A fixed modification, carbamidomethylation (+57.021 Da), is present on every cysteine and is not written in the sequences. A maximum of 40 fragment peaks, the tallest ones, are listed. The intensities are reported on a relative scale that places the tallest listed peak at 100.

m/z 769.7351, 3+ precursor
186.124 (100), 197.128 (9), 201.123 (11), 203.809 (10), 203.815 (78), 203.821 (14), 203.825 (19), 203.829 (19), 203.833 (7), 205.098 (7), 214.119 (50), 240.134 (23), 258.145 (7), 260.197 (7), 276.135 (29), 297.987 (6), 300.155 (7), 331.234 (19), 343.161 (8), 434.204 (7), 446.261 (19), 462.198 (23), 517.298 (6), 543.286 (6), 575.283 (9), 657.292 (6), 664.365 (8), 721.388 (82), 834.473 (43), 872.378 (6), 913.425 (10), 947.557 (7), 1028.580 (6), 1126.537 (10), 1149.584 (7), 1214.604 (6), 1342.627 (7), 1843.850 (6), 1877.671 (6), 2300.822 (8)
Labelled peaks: 260.197 y(2), 331.234 y(3), 446.261 y(4), 517.298 y(5), 664.365 y(6), 721.388 y(7), 834.473 y(8), 947.557 y(9), 214.119 b(2), 343.161 b(3), 1126.537 b(10), 1342.627 b(12)-H2O, 186.124 a(2), 201.123 internal SL, 205.098 internal GF, 240.134 internal EK-H2O, 258.145 internal EK, 276.135 internal GFA, 300.155 internal DAI
Top hit: NVEKPSLNEDFSILGFADAIK
Conf.: 99%
Other possibilities: none
Modified residues: none
Explained intensity: 63%
Bond coverage: 11 of 20
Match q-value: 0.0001
Order taken from the database: N1-V2, K4-D10, F11-S12, I20-K21

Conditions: Digestion was done with trypsin. Spectra were acquired on Q Exactive.